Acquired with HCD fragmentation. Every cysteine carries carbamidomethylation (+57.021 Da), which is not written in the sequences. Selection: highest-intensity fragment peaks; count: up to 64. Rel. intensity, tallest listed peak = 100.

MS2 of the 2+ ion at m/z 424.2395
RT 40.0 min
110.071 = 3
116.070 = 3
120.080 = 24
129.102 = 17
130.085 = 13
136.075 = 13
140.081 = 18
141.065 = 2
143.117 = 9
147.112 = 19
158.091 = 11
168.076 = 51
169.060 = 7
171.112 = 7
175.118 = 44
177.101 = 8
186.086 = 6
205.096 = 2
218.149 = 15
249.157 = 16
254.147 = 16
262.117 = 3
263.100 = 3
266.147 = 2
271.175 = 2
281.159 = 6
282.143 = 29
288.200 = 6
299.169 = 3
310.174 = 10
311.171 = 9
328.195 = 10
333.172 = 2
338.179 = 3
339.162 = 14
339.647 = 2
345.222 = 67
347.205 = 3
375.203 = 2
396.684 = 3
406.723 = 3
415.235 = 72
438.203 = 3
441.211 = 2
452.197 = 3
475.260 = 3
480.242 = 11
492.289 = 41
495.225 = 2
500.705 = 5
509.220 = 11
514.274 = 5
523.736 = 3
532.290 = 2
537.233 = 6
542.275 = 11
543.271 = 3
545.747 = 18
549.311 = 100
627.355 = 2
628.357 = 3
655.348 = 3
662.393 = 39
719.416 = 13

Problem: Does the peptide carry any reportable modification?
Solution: No, there is none to report.

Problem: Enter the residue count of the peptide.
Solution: Length: 8 residues.

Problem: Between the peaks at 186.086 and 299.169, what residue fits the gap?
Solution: The interval measures 113.083 and matches leucine or isoleucine (L/I), residue mass 113.084.

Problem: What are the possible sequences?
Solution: QGLGFGIR [0.99]

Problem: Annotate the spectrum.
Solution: y_1 175.118, y_2 288.200, y_3 345.222, y_4 492.289, y_5 549.311, y_6 662.393, y_7 719.416, b_2 186.086, b_3 299.169, y_3-NH3 328.195, y_4-NH3 475.260, b_2-H2O 168.076, b_2-NH3 169.060, b_3-H2O 281.159, b_3-NH3 282.143, b_4-H2O 338.179, b_4-NH3 339.162, b_7-H2O 655.348, a_2 158.091, a_3 271.175, precursor-H2O^2 415.235, internal-GL-CO 143.117, internal-GL 171.112, internal-GF-CO 177.101, internal-GF 205.096, internal-GFG 262.117, internal-GLGF 375.203, imm F 120.080

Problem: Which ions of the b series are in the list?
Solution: b2 and b3.

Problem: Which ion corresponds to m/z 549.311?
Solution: That peak, m/z 549.311, is y_5: the last 5 residues (GFGIR), charge 1+.

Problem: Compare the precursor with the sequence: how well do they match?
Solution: The m/z calculates to 424.2429, so the error is -7.9 ppm.

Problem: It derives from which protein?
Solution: Kinesin-like protein KIF25 (KIF25, Q9UIL4), residues 352 to 359.